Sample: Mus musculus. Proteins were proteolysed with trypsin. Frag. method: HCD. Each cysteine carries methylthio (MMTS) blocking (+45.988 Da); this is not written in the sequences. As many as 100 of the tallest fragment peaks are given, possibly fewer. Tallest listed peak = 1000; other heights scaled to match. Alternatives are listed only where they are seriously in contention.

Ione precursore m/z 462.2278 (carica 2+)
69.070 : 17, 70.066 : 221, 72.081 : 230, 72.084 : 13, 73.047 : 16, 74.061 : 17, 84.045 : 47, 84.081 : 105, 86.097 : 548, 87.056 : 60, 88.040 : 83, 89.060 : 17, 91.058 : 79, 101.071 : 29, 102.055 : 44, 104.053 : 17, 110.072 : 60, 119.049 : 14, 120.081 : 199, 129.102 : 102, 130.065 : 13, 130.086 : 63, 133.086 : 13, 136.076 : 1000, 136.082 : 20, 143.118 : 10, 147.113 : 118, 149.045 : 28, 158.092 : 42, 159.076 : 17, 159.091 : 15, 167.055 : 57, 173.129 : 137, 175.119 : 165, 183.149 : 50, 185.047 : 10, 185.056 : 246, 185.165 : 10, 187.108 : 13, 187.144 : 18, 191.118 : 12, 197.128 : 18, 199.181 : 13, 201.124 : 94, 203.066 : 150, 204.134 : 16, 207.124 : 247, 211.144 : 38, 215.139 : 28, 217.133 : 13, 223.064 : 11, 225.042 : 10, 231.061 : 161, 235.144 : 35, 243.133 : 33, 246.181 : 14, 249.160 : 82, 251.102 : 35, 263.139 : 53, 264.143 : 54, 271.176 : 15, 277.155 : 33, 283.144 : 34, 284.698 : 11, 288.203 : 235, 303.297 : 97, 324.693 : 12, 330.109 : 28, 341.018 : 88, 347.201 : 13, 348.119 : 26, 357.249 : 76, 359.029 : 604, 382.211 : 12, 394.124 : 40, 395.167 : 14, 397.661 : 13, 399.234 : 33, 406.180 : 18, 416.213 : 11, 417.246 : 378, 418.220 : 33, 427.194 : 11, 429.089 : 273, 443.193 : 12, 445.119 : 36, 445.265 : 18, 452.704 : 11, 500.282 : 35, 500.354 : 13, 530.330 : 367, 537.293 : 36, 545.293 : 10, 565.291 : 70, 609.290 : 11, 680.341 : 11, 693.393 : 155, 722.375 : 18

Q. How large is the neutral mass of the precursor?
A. Multiplying (m/z − 1.00728) by 2 gives a neutral mass of 922.441 Da.

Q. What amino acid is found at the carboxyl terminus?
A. Residue: arginine (R).

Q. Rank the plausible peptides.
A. DDYIELR
Confidence in the match: 98%
Other candidates: -

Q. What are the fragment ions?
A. 84.045 is immonium E-H2O; 86.097 is immonium L/I; 88.040 is a1+; 102.055 is immonium E; 136.076 is immonium Y; 158.092 is y1-NH3+; 175.119 is y1+; 203.066 is a2+; 215.139 is internal IE-CO; 231.061 is b2+; 243.133 is internal IE; 249.160 is internal YI-CO; 271.176 is y2-NH3+; 277.155 is internal YI; 288.203 is y2+; 347.201 is y5++; 394.124 is b3+; 399.234 is y3-H2O+; 417.246 is y3+; 530.330 is y4+; 693.393 is y5+

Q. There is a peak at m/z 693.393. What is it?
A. m/z 693.393 is identified as y5+, representing the last 5 residues (YIELR), charge 1+.

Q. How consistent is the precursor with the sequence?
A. The expected m/z is 462.2271, making the error +1.6 ppm.

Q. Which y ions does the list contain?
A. y1, y2, y3, y4 and y5.